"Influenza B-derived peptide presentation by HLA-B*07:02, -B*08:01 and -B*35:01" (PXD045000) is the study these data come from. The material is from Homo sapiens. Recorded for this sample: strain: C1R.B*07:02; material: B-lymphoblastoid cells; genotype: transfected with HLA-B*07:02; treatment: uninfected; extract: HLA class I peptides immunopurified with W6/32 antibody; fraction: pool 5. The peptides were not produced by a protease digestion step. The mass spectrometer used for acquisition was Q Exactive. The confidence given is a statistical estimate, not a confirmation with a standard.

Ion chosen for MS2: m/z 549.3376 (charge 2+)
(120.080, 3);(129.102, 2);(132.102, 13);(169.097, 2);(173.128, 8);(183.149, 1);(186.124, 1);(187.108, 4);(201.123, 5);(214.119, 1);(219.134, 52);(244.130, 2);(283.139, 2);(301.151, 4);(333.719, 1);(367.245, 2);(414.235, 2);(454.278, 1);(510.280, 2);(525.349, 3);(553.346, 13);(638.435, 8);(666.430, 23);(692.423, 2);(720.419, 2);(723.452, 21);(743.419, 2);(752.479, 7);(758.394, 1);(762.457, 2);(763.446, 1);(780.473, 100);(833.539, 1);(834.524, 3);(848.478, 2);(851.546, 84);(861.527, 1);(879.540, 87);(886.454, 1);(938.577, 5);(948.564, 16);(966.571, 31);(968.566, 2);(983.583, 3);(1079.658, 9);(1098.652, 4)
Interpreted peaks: y1 +L (132.102) | y2 +S (219.134) | b3 +RPI (367.245) | b4 +S (454.278) | b5 +V (553.346) | b6 +I (666.430) | b6 2+ (333.719) | b7 +G (723.452) | b8 +G (780.473) | b9 +V (879.540) | b10 +S (966.571) | y2-H2O (201.123) | y5-H2O (414.235) | b8-H2O (762.457) | b8-NH3 (763.446) | b9-H2O (861.527) | b10-H2O (948.564) | a5 (525.349) | a6 (638.435) | a8 (752.479) | a9 (851.546) | a10 (938.577) | int SV-H2O (169.097) | int SV (187.108) | int GGV (214.119) | int GVS (244.130) | int GGVS (301.151)
Match: RPISVIGGVSL (99%)
Elemental formula: C49H88N14O14; Theoretical neutral mass: 1096.6604 Da; Error: +0.2 ppm; Protein match: Spermatogenesis-associated protein 13 (SPATA13, Q96N96); Residues: 23-33